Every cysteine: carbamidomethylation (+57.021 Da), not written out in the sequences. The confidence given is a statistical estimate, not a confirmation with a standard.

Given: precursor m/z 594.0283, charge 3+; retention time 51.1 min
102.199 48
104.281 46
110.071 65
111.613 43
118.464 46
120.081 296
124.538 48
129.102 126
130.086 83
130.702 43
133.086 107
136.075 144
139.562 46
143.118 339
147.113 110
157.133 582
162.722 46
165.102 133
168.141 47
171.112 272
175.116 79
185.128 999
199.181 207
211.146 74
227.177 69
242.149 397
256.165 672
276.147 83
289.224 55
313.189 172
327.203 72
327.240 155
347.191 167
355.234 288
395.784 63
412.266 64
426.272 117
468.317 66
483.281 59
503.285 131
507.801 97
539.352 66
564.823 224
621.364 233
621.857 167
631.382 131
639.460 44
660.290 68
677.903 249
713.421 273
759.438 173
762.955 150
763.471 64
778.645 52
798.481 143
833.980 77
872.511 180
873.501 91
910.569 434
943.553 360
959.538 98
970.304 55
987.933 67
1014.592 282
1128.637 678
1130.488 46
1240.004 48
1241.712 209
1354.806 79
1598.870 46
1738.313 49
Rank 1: LAAVALINAAIQKGVAEK (prob. 99%)
Molecular formula: C80H142N22O23 | Calculated monoisotopic mass: 1779.0618 Da | Intensity explained: 73% | Source protein: Ras GTPase-activating-like protein IQGAP1 (IQGAP1, P46940) | Position in protein: 389-406
Annotation:
147.113: y(1)
347.191: y(3)
503.285: y(5)
631.382: y(6)
759.438: y(7)
872.511: y(8)
943.553: y(9)
1014.592: y(10)
507.801: y(10)^2
1128.637: y(11)
564.823: y(11)^2
1241.712: y(12)
621.364: y(12)^2
1354.806: y(13)
677.903: y(13)^2
713.421: y(14)^2
762.955: y(15)^2
798.481: y(16)^2
833.980: y(17)^2
185.128: b(2)
256.165: b(3)
355.234: b(4)
426.272: b(5)
539.352: b(6)
129.102: y(1)-H2O
130.086: y(1)-NH3
157.133: a(2)
327.240: a(4)
143.118: AV-CO internal
171.112: AV internal
199.181: LI-CO internal
227.177: LI internal
242.149: IQ internal
313.189: AIQ internal

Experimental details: The sample under study is from Homo sapiens. The digesting enzyme was trypsin. MS2 fragmentation method: HCD.